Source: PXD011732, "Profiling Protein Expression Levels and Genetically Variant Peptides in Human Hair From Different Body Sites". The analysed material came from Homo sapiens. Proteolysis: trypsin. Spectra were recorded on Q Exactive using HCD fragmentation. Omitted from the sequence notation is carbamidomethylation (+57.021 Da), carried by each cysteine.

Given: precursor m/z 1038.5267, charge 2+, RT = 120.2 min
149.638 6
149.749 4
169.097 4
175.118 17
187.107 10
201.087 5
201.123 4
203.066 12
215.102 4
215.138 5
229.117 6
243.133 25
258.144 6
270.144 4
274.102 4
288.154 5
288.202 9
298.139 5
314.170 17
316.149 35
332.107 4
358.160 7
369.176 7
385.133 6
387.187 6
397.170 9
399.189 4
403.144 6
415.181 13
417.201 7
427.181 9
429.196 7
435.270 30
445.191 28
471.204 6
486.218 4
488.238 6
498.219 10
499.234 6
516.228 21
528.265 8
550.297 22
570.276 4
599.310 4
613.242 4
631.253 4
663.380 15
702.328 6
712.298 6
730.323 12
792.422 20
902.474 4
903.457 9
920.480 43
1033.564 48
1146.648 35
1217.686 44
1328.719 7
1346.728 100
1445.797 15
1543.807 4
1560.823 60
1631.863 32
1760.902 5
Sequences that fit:
  SDLEAN[+0.9840]VEALIQEIDFLR [secure, 99%]
Mass error: -1.6 ppm
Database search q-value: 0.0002
Residues whose order the peaks leave open: S1-D2
Ions assigned:
y1+	175.118
internal N[+0.9840]V-CO	187.107
internal EA	201.087
internal DL-CO	201.123
b2+	203.066
internal N[+0.9840]V	215.102
internal LE-CO	215.138
internal DL	229.117
internal LE	243.133
a3+	288.154
y2+	288.202
b3-H2O+	298.139
internal LEA	314.170
b3+	316.149
internal DLE	358.160
internal EAN[+0.9840]V	415.181
b4-H2O+	427.181
internal DLEA	429.196
y3+	435.270
b4+	445.191
internal QEID	486.218
b5-H2O+	498.219
b5+	516.228
y4+	550.297
b6-H2O+	613.242
b6+	631.253
y5+	663.380
a7+	702.328
b7+	730.323
y6+	792.422
y7-H2O+	902.474
y7-NH3+	903.457
y7+	920.480
y8+	1033.564
y9+	1146.648
y10+	1217.686
y11-H2O+	1328.719
y11+	1346.728
y12+	1445.797
y13-NH3+	1543.807
y13+	1560.823
y14+	1631.863
y15+	1760.902